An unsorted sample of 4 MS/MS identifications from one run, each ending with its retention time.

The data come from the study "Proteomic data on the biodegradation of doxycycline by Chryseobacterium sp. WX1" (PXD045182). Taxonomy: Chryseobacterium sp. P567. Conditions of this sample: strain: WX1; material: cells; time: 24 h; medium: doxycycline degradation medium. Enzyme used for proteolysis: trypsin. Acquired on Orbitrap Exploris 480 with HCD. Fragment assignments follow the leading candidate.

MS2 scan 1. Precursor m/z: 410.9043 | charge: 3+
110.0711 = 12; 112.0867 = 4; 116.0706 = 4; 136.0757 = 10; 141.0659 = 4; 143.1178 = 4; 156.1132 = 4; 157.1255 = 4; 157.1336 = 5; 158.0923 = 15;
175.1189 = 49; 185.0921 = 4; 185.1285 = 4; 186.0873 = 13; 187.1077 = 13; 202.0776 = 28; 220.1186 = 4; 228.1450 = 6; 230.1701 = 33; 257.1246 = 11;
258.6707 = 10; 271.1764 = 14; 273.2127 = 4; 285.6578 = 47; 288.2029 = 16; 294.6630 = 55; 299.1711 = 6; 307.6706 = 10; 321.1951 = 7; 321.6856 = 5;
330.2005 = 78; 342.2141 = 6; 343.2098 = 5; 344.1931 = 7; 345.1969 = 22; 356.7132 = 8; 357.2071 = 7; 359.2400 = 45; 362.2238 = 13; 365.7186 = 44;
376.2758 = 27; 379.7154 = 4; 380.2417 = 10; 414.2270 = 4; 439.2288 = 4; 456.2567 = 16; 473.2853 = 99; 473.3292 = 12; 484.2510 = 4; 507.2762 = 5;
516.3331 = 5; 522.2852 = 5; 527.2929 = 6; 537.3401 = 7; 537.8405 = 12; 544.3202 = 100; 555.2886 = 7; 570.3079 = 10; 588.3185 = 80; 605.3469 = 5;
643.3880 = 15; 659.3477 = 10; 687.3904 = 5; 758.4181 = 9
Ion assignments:
ion	m/z
immonium R-NH3	112.09
internal-AI-CO	157.13
y1-NH3+	158.09
y1+	175.12
internal-AI	185.13
internal-AN	186.09
b2-H2O++	228.15
tag ion	230.17
internal-ANA	257.12
y2-NH3+	271.18
b3-H2O++	285.66
y2+	288.20
b3++	294.66
internal-NAI	299.17
y3-NH3+	342.21
b4++	344.19
y3+	359.24
b5++	379.72
y5-NH3+	527.29
y5+	544.32
b3-H2O+	570.31
b3+	588.32
y6+	643.39
b4+	687.39
b5+	758.42
Leading candidate: DK[TMT6plex]DVANAIR
Match confidence: 99%
RT (min): 14.3

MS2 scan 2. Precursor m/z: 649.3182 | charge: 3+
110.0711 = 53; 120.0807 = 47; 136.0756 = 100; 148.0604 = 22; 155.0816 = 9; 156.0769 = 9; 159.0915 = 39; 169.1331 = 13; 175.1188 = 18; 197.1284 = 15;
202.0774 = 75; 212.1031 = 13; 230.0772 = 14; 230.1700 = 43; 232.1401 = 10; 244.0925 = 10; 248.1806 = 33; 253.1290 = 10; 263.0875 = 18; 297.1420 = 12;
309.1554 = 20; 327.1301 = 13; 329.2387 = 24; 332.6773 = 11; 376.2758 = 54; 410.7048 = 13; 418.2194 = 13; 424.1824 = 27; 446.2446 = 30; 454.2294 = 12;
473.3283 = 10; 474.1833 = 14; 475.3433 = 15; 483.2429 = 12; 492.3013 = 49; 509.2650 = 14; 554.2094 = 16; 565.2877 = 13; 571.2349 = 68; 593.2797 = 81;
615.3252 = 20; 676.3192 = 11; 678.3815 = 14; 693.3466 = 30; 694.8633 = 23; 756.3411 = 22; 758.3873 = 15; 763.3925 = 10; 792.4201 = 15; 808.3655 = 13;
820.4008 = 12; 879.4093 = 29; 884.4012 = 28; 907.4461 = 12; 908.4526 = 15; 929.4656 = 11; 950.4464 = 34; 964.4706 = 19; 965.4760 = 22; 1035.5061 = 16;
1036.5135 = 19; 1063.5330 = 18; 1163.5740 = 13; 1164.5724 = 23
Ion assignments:
ion	m/z
immonium Y	136.08
y1+	148.06
immonium W	159.09
tag ion	230.17
internal-DGA	244.09
y2+	263.09
internal-PPN	309.16
internal-PND	327.13
b1+	329.24
internal-PPND	424.18
y4+	474.18
b2+	492.30
y5-NH3+	554.21
y5+	571.23
b3+	678.38
b4+	792.42
b5+	907.45
b6+	964.47
b6+ isotope	965.48
b7+	1035.51
b7+ isotope	1036.51
b8+	1163.57
Leading candidate: [TMT6plex]-VYWNDGAQIVPPNDE
Match confidence: 99%
RT (min): 36.0

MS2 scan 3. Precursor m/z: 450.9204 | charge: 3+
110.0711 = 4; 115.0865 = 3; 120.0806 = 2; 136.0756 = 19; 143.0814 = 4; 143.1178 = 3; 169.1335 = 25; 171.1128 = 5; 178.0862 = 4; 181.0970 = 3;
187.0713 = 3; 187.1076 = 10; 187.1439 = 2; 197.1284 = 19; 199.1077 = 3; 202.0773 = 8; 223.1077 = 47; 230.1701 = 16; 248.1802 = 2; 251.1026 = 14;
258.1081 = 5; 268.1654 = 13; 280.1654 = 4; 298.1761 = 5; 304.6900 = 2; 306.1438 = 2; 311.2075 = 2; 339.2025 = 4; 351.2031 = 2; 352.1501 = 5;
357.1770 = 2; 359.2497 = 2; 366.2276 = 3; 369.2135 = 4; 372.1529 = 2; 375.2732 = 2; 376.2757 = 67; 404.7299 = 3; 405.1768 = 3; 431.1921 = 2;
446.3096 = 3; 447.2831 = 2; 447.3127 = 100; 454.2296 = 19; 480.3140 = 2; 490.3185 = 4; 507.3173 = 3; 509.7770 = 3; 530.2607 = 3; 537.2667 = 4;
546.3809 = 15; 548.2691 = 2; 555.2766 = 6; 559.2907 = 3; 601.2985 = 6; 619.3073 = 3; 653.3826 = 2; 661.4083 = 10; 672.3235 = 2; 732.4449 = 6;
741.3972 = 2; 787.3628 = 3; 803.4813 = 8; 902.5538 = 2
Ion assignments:
ion	m/z
internal-AA-CO	115.09
immonium Y	136.08
internal-AA	143.08
internal-VA-CO	143.12
internal-PV-CO	169.13
internal-VA	171.11
internal-TP-H2O	181.10
internal-AD	187.07
internal-PV	197.13
internal-TP	199.11
a2+	223.11
tag ion	230.17
b2+	251.10
internal-AAD	258.11
internal-PVA	268.17
internal-TPV-H2O	280.17
internal-TPV	298.18
internal-PVAA	339.20
b3+	352.15
internal-VAAD	357.18
y1-NH3+	359.25
internal-TPVA	369.21
y1+	376.28
b4-H2O+	431.19
y2+	447.31
internal-PVAAD	454.23
b5-H2O+	530.26
y3+	546.38
b5+	548.27
b6-H2O+	601.30
b6+	619.31
y4+	661.41
y5+	732.44
b8-H2O+	787.36
y6+	803.48
y7+	902.55
Leading candidate: SYTPVAADVAK[TMT6plex]
Match confidence: 99%
RT (min): 22.3

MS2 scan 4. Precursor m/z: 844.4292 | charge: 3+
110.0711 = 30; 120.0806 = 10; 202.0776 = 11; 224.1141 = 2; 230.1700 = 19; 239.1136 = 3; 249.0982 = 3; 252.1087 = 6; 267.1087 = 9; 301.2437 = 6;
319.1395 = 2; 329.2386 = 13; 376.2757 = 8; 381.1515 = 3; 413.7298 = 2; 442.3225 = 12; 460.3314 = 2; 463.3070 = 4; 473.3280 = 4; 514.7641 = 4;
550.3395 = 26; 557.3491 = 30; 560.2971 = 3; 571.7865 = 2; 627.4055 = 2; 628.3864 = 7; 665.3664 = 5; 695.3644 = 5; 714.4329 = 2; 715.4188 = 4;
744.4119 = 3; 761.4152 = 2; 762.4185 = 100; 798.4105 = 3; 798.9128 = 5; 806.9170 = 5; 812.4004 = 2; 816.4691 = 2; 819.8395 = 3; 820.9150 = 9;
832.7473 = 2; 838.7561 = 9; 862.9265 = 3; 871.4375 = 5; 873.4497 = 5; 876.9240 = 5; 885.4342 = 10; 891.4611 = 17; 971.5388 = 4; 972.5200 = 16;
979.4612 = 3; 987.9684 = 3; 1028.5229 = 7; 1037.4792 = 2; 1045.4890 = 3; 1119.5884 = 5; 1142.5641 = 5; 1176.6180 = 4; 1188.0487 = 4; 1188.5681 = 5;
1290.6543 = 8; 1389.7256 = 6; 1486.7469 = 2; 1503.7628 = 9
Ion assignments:
ion	m/z
immonium H	110.07
immonium F	120.08
internal-NH-CO	224.11
tag ion	230.17
internal-HE-CO	239.11
internal-HE-H2O	249.10
internal-NH	252.11
internal-HE	267.11
a1+	301.24
internal-FGN	319.14
b1+	329.24
y1+	376.28
internal-NHE	381.15
b2+	442.32
y2+	463.31
y7++	514.76
y3+	550.34
b3+	557.35
y8++	571.79
b4+	628.39
y4+	665.37
b5+	715.42
y5-H2O+	744.41
y5+	762.42
b13-NH3++	812.40
b13++	820.92
p-NH3+++	838.76
y6-H2O+	873.45
b14-NH3++	876.92
b14++	885.43
y6+	891.46
b7+	972.52
y16-NH3++	979.46
y16++	987.97
y7+	1028.52
y17++	1045.49
b8+	1119.59
y8+	1142.56
b9+	1176.62
b10+	1290.65
b11+	1389.73
b12-NH3+	1486.75
b12+	1503.76
Leading candidate: [TMT6plex]-VLN[Deamidated]ASEQFGNVNHEPDSSK[TMT6plex]
Match confidence: 99%
RT (min): 27.8